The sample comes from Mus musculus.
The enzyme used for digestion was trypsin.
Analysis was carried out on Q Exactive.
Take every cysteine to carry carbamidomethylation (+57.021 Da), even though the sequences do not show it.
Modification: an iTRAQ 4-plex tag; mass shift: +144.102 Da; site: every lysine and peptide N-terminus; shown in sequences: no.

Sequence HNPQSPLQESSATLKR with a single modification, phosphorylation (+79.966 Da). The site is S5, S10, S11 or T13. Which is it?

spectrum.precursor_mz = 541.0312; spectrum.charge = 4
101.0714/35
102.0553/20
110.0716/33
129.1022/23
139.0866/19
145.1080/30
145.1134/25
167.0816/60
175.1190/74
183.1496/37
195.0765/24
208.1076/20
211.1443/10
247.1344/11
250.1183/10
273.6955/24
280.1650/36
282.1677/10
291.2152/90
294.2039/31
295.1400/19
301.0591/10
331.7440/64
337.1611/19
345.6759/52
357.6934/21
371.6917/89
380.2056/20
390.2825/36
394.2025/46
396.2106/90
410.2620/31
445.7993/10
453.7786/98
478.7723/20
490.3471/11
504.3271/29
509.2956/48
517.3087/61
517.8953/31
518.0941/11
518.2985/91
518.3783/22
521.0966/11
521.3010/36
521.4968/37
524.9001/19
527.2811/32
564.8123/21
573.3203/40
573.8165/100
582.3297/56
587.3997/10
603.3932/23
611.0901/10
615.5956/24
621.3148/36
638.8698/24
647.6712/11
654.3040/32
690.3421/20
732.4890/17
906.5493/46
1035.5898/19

It is on S5, making the peptide HNPQS[+79.9663]PLQESSATLKR. The observation of y7^2 at 453.7786, y8^2 at 518.2985 and y9^2 at 582.3297 is consistent with S5 and inconsistent with S10. y7^2 at 453.7786, y8^2 at 518.2985 and y9^2 at 582.3297 can be explained by S5 but not by S11. Evidence: y7^2 at 453.7786, y8^2 at 518.2985 and y9^2 at 582.3297. Fits S5. Does not fit T13.

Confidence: confident
Fragment matches: [(101.0714, "imm(Q)"), (102.0553, "imm(E)"), (110.0716, "imm(H)"), (145.1080, "whole tag"), (175.1190, "y1"), (183.1496, "internal-PL-CO"), (211.1443, "internal-PL"), (247.1344, "b3^2"), (282.1677, "b1"), (345.6759, "b5-H3PO4^2"), (394.2025, "b6-H3PO4^2"), (396.2106, "b2"), (410.2620, "y6^2"), (453.7786, "y7^2"), (509.2956, "y8-H2O^2"), (518.2985, "y8^2"), (573.3203, "y9-H2O^2"), (573.8165, "y9-NH3^2"), (582.3297, "y9^2"), (621.3148, "b4"), (638.8698, "y10^2"), (690.3421, "b5-H3PO4"), (732.4890, "y5"), (906.5493, "y7"), (1035.5898, "y8")]